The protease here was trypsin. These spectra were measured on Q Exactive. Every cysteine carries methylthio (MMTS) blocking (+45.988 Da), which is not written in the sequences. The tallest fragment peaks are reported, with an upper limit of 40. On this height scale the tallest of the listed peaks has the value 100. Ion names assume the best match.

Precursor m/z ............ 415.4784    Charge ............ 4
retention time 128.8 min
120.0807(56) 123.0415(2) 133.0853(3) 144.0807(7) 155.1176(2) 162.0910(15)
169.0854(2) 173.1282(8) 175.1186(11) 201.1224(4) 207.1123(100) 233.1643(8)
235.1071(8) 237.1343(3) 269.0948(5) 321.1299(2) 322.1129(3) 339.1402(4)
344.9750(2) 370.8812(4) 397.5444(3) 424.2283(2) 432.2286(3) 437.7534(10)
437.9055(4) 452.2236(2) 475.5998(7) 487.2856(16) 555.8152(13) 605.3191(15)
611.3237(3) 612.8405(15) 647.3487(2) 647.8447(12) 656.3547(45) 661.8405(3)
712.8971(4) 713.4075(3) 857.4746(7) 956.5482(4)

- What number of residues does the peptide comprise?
  13 residues long.

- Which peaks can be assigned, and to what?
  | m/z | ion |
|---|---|
| 175.1186 | y1+ +R |
| 605.3191 | y4+ +PFW |
| 437.7534 | y6++ +LR |
| 487.2856 | y7++ +V |
| 555.8152 | y8++ +H |
| 370.8812 | y8+++ |
| 612.8405 | y9++ +N |
| 656.3547 | y10++ +S |
| 437.9055 | y10+++ |
| 712.8971 | y11++ +L |
| 475.5998 | y11+++ |
| 235.1071 | b2+ +SF |
| 857.4746 | y6-NH3+ |
| 956.5482 | y7-NH3+ |
| 647.3487 | y10-H2O++ |
| 647.8447 | y10-NH3++ |
| 207.1123 | a2+ |
| 173.1282 | int. LS-CO |
| 201.1224 | int. LS |
| 237.1343 | int. HV |
| 321.1299 | int. SNH-H2O |
| 339.1402 | int. SNH |
| 452.2236 | int. LSNH |
| 120.0807 | imm(F) |

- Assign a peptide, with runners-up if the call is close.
  SFLSNHVLRPFWR [very strong]